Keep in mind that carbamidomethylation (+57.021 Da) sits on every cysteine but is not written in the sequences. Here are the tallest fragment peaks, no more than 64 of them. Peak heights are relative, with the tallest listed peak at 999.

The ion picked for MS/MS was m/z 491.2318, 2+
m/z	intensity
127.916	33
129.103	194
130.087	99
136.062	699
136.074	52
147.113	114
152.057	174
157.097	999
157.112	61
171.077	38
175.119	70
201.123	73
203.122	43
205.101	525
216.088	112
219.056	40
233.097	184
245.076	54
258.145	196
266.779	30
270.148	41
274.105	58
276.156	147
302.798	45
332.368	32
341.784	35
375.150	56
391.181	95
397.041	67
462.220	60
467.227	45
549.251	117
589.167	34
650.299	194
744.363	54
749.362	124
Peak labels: 147.113: y1, 276.156: y2, 391.181: y3, 462.220: y4, 549.251: y5, 650.299: y6, 749.362: y7, 233.097: b2, 129.103: y1-18, 130.087: y1-17, 258.145: y2-18, 205.101: a2, 274.105: int(SAD), 375.150: int(TSAD)
Peptide: TMVTSADEK (confident, 99%)
Molecular formula: C39H68N10O17S
Calculated monoisotopic mass: 980.4485 Da
Matched intensity: 43%
Bond coverage: 7 of 8
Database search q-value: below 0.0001
Organism: Proteus mirabilis
Observed mass: 980.449 Da
Residues the ladder does not order: T1-M2

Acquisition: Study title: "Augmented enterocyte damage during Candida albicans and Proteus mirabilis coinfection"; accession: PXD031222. The study's record names Candida albicans and Proteus mirabilis HI4320. Sample details: strain: HI4320; medium: KBM cell culture medium; treatment: none (unconditioned medium); time: 5 h. Protease for the digest: trypsin. Spectrometer: Q Exactive HF.